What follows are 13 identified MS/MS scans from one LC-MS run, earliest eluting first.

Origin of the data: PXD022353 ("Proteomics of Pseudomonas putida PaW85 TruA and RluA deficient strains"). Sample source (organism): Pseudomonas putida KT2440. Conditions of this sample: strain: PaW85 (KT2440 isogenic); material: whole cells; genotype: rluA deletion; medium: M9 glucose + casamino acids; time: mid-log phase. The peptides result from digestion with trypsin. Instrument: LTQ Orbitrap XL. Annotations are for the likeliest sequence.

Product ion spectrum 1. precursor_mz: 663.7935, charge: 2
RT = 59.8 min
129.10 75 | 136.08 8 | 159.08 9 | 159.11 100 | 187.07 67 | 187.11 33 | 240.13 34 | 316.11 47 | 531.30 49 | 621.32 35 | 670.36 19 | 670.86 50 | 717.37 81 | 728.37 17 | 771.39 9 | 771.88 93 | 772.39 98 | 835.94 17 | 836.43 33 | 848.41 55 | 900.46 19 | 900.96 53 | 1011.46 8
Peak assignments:
531.30 → y(4)
717.37 → y(6) +GE
848.41 → y(7) +M
1011.46 → y(8) +Y
187.07 → b(2) +GE
316.11 → b(3) +E
129.10 → y(1)-H2O
159.08 → a(2)
136.08 → imm(Y)
Likeliest peptide: GEEYMGEPMRK
Confidence: firm
Calculated mass: 1325.5744 Da; Matched intensity: 40%; Taxon: Pseudomonas putida

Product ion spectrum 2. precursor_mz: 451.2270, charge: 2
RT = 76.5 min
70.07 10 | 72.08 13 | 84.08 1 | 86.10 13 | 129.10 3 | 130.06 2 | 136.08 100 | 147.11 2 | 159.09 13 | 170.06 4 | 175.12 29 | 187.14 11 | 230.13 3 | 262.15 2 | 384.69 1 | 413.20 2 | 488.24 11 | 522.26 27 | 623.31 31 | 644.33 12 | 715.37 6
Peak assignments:
175.12 → y(1) +R
262.15 → y(2) +S
488.24 → y(4) +PE
644.33 → y(6) +GV
715.37 → y(7) +A
230.13 → a(2)
413.20 → internal VPES
70.07 → imm(P)
72.08 → imm(V)
159.09 → imm(W)
Likeliest peptide: WAGVPESR
Confidence: firm
Calculated mass: 900.4454 Da; Matched intensity: 34%; Taxon: Pseudomonas putida

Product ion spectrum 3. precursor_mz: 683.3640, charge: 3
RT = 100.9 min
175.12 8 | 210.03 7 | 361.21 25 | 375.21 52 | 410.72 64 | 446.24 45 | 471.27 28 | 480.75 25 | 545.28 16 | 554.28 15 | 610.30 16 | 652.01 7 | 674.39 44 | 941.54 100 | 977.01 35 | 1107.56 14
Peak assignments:
175.12 → y(1) +R
674.39 → y(6)
941.54 → y(9) +PGI
471.27 → y(9)^2
375.21 → b(7)^2
410.72 → b(8)^2 +A
446.24 → b(9)^2 +A
1107.56 → b(11) +SE
554.28 → b(11)^2
480.75 → b(10)-H2O^2
545.28 → b(11)-H2O^2
Likeliest peptide: VIRDAGHAASEPGITDALVR
Confidence: good
Calculated mass: 2047.0811 Da; Matched intensity: 82%; Taxon: Pseudomonas putida

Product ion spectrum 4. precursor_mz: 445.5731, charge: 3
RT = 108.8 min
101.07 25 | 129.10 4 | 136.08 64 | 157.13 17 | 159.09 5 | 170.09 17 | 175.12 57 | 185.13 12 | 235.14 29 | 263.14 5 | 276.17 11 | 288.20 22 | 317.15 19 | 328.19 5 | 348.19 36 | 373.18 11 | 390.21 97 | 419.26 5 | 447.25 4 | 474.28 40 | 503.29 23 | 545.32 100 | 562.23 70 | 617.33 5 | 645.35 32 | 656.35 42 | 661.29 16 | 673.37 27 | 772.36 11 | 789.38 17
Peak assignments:
175.12 → y(1) +R
276.17 → y(2) +T
390.21 → y(3) +N
503.29 → y(4) +I
617.33 → y(5) +N
789.38 → y(7) +GD
185.13 → b(2) +LA
348.19 → b(3) +Y
447.25 → b(4) +V
373.18 → y(3)-NH3
772.36 → y(7)-NH3
157.13 → a(2)
419.26 → a(4)
235.14 → internal YV-CO
263.14 → internal YV
136.08 → imm(Y)
Likeliest peptide: LAYVVGDNINTR
Confidence: firm
Calculated mass: 1333.6990 Da; Matched intensity: 49%; Taxon: Pseudomonas putida
Likely interfering peptide: C[Carbamidomethyl]KGTDVQAWIR, 3+, precursor 445.23. Ions: y(2) 288.20, y(3) 474.28, y(4) 545.32, b(5) 562.23, b(6) 661.29, y(5) 673.37

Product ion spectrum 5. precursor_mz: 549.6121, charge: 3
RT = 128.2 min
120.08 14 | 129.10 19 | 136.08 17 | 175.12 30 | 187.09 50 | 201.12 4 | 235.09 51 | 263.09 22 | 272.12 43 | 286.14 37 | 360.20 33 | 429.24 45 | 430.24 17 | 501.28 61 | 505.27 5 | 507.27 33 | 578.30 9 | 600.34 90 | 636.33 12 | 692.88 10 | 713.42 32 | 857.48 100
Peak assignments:
175.12 → y(1) +R
857.48 → y(8)
429.24 → y(8)^2
636.33 → y(12)^2
692.88 → y(13)^2 +L
263.09 → b(2) +MM
235.09 → a(2)
286.14 → internal LGD
Likeliest peptide: MMLGDLEPTAGKVER
Confidence: good
Calculated mass: 1645.8168 Da; Matched intensity: 42%; Taxon: Pseudomonas putida

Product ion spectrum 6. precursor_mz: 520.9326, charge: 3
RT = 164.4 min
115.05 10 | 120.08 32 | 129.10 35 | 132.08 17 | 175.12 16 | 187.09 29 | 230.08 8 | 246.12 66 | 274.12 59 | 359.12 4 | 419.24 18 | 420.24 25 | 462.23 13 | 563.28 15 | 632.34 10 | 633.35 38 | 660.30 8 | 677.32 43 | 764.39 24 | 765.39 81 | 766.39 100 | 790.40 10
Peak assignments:
175.12 → y(1) +R
462.23 → y(4) +TEG
563.28 → y(5) +T
677.32 → y(6) +N
790.40 → y(7) +I
230.08 → b(2) +ND
359.12 → b(3) +E
660.30 → y(6)-NH3
Likeliest peptide: NDEVSLIINTTEGR
Confidence: firm
Calculated mass: 1559.7791 Da; Matched intensity: 18%; Taxon: Pseudomonas putida

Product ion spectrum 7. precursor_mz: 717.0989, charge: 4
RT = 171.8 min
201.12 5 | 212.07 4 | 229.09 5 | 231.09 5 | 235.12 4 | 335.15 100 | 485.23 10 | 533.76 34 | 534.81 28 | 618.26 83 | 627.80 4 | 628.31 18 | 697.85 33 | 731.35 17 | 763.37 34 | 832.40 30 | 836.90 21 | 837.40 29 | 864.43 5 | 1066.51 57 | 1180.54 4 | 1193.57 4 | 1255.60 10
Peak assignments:
335.15 → y(2) +C[Carbamidomethyl]R
618.26 → y(5) +PAD
731.35 → y(6) +I
832.40 → y(7) +T
485.23 → y(8)^2 +H
1066.51 → y(9) +P
533.76 → y(9)^2
697.85 → y(12)^2 +TLN
763.37 → y(13)^2 +M
836.90 → y(14)^2 +F
229.09 → b(2) +NN
864.43 → b(8)
212.07 → b(2)-NH3
201.12 → internal VT
235.12 → internal PH
837.40 → y(14)^2 iso1
Likeliest peptide: NNQVIHASVTEFMTLNPHTIPADC[Carbamidomethyl]R
Confidence: firm
Calculated mass: 2864.3698 Da; Matched intensity: 87%; Taxon: Pseudomonas putida

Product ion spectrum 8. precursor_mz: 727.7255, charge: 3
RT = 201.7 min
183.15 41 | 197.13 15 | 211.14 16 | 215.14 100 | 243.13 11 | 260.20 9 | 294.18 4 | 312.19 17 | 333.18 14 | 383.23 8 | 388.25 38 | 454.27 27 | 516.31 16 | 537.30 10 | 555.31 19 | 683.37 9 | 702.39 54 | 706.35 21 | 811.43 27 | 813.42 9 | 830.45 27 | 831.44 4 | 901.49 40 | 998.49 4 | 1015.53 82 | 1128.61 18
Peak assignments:
260.20 → y(2) +LK
388.25 → y(4) +GA
516.31 → y(5) +Q
702.39 → y(6) +W
830.45 → y(7) +Q
901.49 → y(8) +A
1015.53 → y(9) +N
1128.61 → y(10) +L
243.13 → b(2) +EI
813.42 → y(7)-NH3
998.49 → y(9)-NH3
215.14 → a(2)
312.19 → a(3)
183.15 → internal IP-CO
211.14 → internal IP
383.23 → internal PITA
454.27 → internal PITAA
Likeliest peptide: EIPITAATQQLNAQWQGALK
Confidence: good
Calculated mass: 2180.1590 Da; Matched intensity: 81%; Taxon: Pseudomonas putida

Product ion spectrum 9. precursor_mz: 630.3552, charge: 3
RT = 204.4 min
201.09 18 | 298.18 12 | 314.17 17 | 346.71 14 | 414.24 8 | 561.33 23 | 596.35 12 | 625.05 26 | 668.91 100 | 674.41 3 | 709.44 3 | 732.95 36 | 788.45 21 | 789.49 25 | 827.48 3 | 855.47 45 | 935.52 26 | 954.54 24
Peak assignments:
561.33 → y(5)
674.41 → y(6) +I
788.45 → y(7) +N
935.52 → y(8) +F
298.18 → b(5)^2
346.71 → b(6)^2 +P
855.47 → b(7) +Y
954.54 → b(8) +V
827.48 → a(7)
201.09 → internal AE
314.17 → internal AEL
Likeliest peptide: IDRLPPYVFNITAELK
Confidence: good
Calculated mass: 1888.0458 Da; Matched intensity: 49%; Taxon: Pseudomonas putida

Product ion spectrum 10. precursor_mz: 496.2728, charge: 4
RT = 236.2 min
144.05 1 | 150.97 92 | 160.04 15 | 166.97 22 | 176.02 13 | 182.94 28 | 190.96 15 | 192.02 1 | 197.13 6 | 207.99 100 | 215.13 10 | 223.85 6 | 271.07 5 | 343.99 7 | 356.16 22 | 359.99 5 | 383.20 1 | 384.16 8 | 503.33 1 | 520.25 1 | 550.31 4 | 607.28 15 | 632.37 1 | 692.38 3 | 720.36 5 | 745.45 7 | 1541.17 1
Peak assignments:
503.33 → y(4)
632.37 → y(5) +E
745.45 → y(6) +L
520.25 → b(4)
607.28 → b(5) +S
Likeliest peptide: RESFSLFQELLESIKR
Confidence: good
Calculated mass: 1981.0633 Da; Matched intensity: 7%; Taxon: Pseudomonas putida

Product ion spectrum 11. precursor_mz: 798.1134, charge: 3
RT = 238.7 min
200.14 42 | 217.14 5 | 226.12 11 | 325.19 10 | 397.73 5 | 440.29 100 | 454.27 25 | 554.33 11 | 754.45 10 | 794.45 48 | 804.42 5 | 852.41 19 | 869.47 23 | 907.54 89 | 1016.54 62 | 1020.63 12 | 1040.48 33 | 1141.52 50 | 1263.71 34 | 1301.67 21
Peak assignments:
440.29 → y(4)
554.33 → y(5) +N
754.45 → y(7) +TV
869.47 → y(8) +D
1016.54 → y(9) +F
1301.67 → y(12) +GDI
794.45 → b(7)
397.73 → b(7)^2
907.54 → b(8) +L
454.27 → b(8)^2
1020.63 → b(9) +I
1263.71 → b(12) +AGD
226.12 → internal QP
Likeliest peptide: LRQPDALLIAGDIFDTVNPPVK
Confidence: good
Calculated mass: 2391.3162 Da; Matched intensity: 73%; Taxon: Pseudomonas putida

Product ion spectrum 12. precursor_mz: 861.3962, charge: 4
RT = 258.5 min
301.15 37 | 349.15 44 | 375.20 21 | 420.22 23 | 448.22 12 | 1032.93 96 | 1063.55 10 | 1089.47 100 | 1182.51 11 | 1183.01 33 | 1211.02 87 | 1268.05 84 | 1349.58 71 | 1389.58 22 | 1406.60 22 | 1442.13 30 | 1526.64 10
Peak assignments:
1389.58 → y(11)
1526.64 → y(12) +H
1032.93 → y(17)^2
1089.47 → y(18)^2 +I
1182.51 → y(19)^2 +W
1211.02 → y(20)^2 +G
1268.05 → y(21)^2 +N
1349.58 → y(22)^2 +Y
301.15 → b(3) +VSN
448.22 → b(4) +F
420.22 → a(4)
349.15 → internal SNF
375.20 → internal NFL
Likeliest peptide: VSNFLALYNGWINEASHHSDEQSGWFFMR
Confidence: good
Calculated mass: 3441.5625 Da; Matched intensity: 87%; Taxon: Pseudomonas putida

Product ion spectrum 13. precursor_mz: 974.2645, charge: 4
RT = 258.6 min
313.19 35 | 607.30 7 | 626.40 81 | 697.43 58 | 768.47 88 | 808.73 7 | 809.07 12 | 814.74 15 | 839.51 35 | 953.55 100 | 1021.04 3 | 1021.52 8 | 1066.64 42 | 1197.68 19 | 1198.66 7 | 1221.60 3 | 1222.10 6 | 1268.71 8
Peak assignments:
626.40 → y(6)
697.43 → y(7) +A
768.47 → y(8) +A
839.51 → y(9) +A
953.55 → y(10) +N
1066.64 → y(11) +I
1197.68 → y(12) +M
1268.71 → y(13) +A
313.19 → b(3) +QLA
1021.04 → b(20)^2
1221.60 → b(24)^2
607.30 → b(6)-NH3
1222.10 → b(24)^2 iso1
Likeliest peptide: QLAPDVIVNAAAYTAVDKAESDQALAAMINAAAPAVLAR
Confidence: good
Calculated mass: 3893.0357 Da; Matched intensity: 91%; Taxon: Pseudomonas putida